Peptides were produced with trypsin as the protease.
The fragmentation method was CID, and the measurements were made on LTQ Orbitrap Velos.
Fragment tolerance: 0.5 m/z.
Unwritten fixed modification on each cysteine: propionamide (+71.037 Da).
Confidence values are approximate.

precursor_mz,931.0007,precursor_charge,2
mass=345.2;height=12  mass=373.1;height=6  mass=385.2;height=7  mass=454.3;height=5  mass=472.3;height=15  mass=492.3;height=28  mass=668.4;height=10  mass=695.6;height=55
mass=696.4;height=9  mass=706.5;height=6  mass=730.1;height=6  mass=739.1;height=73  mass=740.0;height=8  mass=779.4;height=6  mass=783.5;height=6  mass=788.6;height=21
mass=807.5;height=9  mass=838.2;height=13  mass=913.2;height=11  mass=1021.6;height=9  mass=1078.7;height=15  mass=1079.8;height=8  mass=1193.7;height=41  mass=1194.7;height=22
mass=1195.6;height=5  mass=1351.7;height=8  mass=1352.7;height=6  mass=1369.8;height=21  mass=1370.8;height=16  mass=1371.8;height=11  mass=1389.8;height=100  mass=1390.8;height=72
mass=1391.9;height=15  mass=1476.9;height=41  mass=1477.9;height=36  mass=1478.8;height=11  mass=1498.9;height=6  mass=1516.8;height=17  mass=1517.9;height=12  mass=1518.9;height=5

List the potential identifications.
GEVVSPVDGTITTIFPTK
Estimated confidence: near certain
Next best: none

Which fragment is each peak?
y3+ (345.2) | y4+ (492.3) | y6+ (706.5) | y7+ (807.5) | y9+ (1021.6) | y10+ (1078.7) | y11+ (1193.7) | y13+ (1389.8) | y13++ (695.6) | y14+ (1476.9) | y14++ (739.1) | y15++ (788.6) | y16++ (838.2) | b4+ (385.2) | b5+ (472.3) | b7+ (668.4) | b8+ (783.5) | b14+ (1369.8) | b15+ (1516.8) | y14-H2O++ (730.1) | y15-H2O++ (779.4) | b5-H2O+ (454.3) | b14-H2O+ (1351.7) | b15-H2O+ (1498.9) | y10+ M+1 (1079.8) | y11+ M+1 (1194.7) | b14-H2O+ M+1 (1352.7) | b14+ M+1 (1370.8) | y13+ M+1 (1390.8) | y14+ M+1 (1477.9) | b15+ M+1 (1517.9)